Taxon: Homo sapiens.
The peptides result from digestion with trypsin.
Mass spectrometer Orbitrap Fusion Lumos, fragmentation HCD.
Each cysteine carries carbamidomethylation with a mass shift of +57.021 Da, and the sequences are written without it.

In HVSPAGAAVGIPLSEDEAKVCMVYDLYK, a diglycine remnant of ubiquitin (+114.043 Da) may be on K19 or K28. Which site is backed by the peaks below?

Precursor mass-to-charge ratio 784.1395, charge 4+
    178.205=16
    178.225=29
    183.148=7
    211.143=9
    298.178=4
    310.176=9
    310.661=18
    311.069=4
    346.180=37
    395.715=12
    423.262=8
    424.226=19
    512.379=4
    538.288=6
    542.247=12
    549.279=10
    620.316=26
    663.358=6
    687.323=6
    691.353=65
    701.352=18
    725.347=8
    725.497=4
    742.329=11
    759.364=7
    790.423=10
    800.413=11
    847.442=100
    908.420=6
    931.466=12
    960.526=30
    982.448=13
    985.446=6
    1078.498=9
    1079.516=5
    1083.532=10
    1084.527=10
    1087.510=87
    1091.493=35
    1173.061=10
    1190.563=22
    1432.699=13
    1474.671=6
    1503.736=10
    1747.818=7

It sits on K19: HVSPAGAAVGIPLSEDEAK[GG]VCMVYDLYK. Agreement with y(5) at 701.352, y(8) at 1091.493 and y(9) at 1190.563 is found for K19 but not for K28.

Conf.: firm
Annotated peaks: 310.18 y(2), 423.26 y(3), 538.29 y(4), 701.35 y(5), 800.41 y(6), 931.47 y(7), 1091.49 y(8), 1190.56 y(9), 1432.70 y(10), 1503.74 y(11), 1747.82 y(13), 982.45 y(15)(2+), 1087.51 y(17)(2+), 725.35 y(17)(3+), 549.28 b(6), 620.32 b(7), 310.66 b(7)(2+), 691.35 b(8), 346.18 b(8)(2+), 790.42 b(9), 395.72 b(9)(2+), 847.44 b(10), 424.23 b(10)(2+), 960.53 b(11), 1078.50 y(17)-18(2+), 663.36 a(8), 183.15 internal IP-28, 211.14 internal IP, 298.18 internal PLS, 542.25 internal PLSED